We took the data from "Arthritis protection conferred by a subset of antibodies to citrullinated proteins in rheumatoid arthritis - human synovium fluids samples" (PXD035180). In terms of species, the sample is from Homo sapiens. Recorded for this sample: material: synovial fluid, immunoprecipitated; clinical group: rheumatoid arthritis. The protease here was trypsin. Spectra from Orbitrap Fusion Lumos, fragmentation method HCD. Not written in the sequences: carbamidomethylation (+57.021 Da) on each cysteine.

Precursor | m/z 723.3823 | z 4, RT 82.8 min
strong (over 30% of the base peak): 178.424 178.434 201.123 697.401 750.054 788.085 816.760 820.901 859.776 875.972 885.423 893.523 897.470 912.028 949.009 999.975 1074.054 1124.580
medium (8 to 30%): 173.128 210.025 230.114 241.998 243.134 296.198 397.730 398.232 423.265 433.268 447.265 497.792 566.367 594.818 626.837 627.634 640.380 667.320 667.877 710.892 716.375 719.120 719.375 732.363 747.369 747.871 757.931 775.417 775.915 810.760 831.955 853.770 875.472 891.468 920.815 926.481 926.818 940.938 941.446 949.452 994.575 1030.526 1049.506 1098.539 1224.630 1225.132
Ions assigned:
y8++: 423.265
y14++: 710.892
y15++: 775.417
y16++: 831.955
y17++: 875.472
y18++: 949.009
y20++: 1074.054
y20+++: 716.375
y21++: 1124.580
y21+++: 750.054
y23++: 1224.630
y23+++: 816.760
y24+++: 859.776
y25+++: 897.470
y26+++: 926.481
b2: 201.123
b3-H2O: 296.198
a2: 173.128
precursor-NH3++++: 719.120
precursor-NH3++++ iso1: 719.375
y15++ iso1: 775.915
y17++ iso1: 875.972
y26+++ iso1: 926.818
y23++ iso1: 1225.132
Suggested sequence: LSLESLTSYFSIESSTKGDVKGSVLSR (99%)
Modifications: none; Chemical formula: C126H208N32O45; Calculated monoisotopic mass: 2889.4971 Da; Bond coverage: 12 of 26; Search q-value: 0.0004; Order taken from the database: S5-L6, S8-Y9, S14-D19, V20-R27